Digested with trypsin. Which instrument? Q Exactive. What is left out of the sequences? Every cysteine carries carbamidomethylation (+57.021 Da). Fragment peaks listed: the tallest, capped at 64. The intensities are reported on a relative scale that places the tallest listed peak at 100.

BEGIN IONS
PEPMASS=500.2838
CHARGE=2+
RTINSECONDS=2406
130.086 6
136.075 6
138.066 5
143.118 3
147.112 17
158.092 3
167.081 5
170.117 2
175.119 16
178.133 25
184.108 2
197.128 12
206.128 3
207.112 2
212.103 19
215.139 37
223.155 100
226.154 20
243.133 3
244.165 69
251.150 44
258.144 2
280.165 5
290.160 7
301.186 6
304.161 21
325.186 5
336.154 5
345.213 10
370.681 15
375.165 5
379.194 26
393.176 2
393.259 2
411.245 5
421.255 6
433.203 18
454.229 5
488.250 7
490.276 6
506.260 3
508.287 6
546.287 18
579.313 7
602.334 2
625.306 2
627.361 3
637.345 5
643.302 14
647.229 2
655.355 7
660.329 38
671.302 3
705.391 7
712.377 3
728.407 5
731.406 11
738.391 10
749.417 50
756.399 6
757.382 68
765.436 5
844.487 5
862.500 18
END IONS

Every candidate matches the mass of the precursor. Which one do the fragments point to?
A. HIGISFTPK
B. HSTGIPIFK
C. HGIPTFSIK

A.

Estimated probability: 99%
Ion assignments:
y1-NH3	130.09
y1	147.11
a2	223.16
y2-H2O	226.15
y2	244.17
b2	251.15
internal-GIS	258.14
y5²⁺	290.16
internal-SFT	336.15
y3	345.21
a4	393.26
b4	421.26
b5-H2O	490.28
b5	508.29
y5	579.31
a6	627.36
b6-H2O	637.35
b6	655.36
a7	728.41
y7-H2O	731.41
b7-H2O	738.39
y7	749.42
b7	756.40
y8-H2O	844.49
y8	862.50